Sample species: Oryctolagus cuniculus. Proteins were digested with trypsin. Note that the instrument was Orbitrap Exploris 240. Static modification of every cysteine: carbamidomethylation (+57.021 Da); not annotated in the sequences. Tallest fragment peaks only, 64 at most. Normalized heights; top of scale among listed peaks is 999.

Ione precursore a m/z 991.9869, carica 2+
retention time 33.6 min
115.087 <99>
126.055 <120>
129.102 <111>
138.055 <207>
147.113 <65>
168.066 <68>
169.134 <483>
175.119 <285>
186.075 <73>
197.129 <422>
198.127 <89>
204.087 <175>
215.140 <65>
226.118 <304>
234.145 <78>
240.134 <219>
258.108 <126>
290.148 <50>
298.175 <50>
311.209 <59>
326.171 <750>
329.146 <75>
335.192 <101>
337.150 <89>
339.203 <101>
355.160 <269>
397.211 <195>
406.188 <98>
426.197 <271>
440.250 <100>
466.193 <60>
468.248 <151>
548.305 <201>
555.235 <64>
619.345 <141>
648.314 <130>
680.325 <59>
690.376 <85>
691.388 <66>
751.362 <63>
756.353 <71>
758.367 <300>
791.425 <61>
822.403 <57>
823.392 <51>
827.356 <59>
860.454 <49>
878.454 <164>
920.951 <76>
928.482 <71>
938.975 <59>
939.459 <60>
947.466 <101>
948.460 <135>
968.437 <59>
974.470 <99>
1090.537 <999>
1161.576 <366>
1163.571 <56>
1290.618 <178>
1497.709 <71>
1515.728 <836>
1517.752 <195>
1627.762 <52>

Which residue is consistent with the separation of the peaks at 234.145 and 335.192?
Gap 101.047: threonine (T), residue mass 101.048.

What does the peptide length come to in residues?
21 residues in total.

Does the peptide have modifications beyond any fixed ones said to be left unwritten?
No modifications to list.

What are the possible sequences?
1. AAPVEPQEAPDSTAAGGVTSK 99%

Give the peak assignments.
  115.087 a2
  129.102 y1-18
  147.113 y1
  169.134 PV-28 internal
  197.129 PV internal
  226.118 PQ internal
  234.145 y2
  240.134 b3
  258.108 QE internal
  311.209 a4
  326.171 PVE internal
  329.146 QEA internal
  335.192 y3
  337.150 EPQ-18 internal
  339.203 b4
  355.160 EPQ internal
  397.211 APVE internal
  426.197 PQEA internal
  440.250 a5
  468.248 b5
  548.305 y6
  619.345 y7
  680.325 PVEPQE internal
  690.376 y8
  758.367 y16^2+
  791.425 y9
  822.403 b8
  860.454 y10-18
  878.454 y10
  920.951 y19^2+
  947.466 y20-18^2+
  1090.537 y12
  1161.576 y13
  1290.618 y14
  1497.709 y16-18
  1515.728 y16

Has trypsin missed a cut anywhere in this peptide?
It has none.

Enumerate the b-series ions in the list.
b3, b4, b5 and b8.

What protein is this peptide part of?
Triokinase/FMN cyclase (TKFC, G1SFW1), residues 352 to 372.